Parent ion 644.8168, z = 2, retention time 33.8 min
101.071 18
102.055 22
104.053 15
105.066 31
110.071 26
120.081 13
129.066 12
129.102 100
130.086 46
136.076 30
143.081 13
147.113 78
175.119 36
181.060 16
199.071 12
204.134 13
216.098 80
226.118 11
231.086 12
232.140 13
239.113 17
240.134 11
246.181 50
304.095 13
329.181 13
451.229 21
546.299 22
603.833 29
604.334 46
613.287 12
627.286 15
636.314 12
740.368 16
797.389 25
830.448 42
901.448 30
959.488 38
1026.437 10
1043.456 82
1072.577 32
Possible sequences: {"RH(ox)ESTLGMDVK": "70%"}
Precursor neutral mass: 1287.619 Da
Ions assigned:
101.071 18 unknown
102.055 22 immonium E
104.053 15 immonium M
105.066 31 unknown
110.071 26 immonium H
120.081 13 unknown
129.066 12 unknown
129.102 100 y1-18
130.086 46 y1-17
136.076 30 unknown
143.081 13 unknown
147.113 78 y1
175.119 36 unknown
181.060 16 unknown
199.071 12 unknown
204.134 13 unknown
216.098 80 unknown
226.118 11 unknown
231.086 12 unknown
232.140 13 unknown
239.113 17 unknown
240.134 11 unknown
246.181 50 y2
304.095 13 int(GMD)
329.181 13 unknown
451.229 21 unknown
546.299 22 unknown
603.833 29 unknown
604.334 46 unknown
613.287 12 unknown
627.286 15 b5
636.314 12 unknown
740.368 16 b6
797.389 25 b7
830.448 42 unknown
901.448 30 unknown
959.488 38 unknown
1026.437 10 b9-17
1043.456 82 b9
1072.577 32 unknown

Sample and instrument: Species sampled: Drosophila melanogaster. Protease: trypsin. MS2 spectra: HCD, acquired on Q Exactive.